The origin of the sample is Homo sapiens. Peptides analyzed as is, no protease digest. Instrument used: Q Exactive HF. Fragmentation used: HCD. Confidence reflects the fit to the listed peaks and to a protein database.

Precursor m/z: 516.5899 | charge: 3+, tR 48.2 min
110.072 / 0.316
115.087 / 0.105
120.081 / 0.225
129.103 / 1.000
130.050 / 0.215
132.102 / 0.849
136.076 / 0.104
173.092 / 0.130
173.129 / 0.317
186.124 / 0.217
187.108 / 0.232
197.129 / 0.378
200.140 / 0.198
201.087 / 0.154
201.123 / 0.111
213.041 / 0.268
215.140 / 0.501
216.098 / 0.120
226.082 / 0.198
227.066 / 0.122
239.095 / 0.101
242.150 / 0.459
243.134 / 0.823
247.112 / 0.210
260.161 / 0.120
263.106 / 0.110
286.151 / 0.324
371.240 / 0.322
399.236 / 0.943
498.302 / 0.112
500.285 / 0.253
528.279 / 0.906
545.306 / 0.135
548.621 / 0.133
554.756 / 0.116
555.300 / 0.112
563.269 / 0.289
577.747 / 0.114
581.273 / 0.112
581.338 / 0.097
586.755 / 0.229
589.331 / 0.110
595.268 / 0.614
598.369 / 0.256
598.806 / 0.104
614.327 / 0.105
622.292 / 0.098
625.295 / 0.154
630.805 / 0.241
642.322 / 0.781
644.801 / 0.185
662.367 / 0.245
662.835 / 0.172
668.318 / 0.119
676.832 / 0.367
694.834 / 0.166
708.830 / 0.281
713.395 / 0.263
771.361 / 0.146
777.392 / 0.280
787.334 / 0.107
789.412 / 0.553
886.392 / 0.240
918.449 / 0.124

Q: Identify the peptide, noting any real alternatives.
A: REIENEDM(+15.99)RVQL
Reliability: secure, 99%
Not ruled out: n/a

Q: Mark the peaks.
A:
y1	132.102
y2-H2O	242.150
y2-NH3	243.134
y2	260.161
b2	286.151
a3	371.240
b3	399.236
y4-NH3	498.302
a4	500.285
b4	528.279
b9-NH3²⁺	586.755
b9²⁺	595.268
y5-CH4SO	598.369
a5	614.327
b5-NH3	625.295
b5	642.322
b10²⁺	644.801
y5	662.367
b11²⁺	708.830
y6-CH4SO	713.395
b6	771.361
y6	777.392
b7	886.392

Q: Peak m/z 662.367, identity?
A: mz=662.367; ion=y5; description=the last 5 residues (MRVQL), charge 1+

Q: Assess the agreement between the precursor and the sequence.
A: Against the calculated m/z of 516.5876, the error is +4.5 ppm.

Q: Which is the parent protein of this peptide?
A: Protein diaphanous homolog 1 (DIAPH1, O60610), residues 351 to 362.

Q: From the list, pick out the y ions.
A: y1, y2, y5 and y6.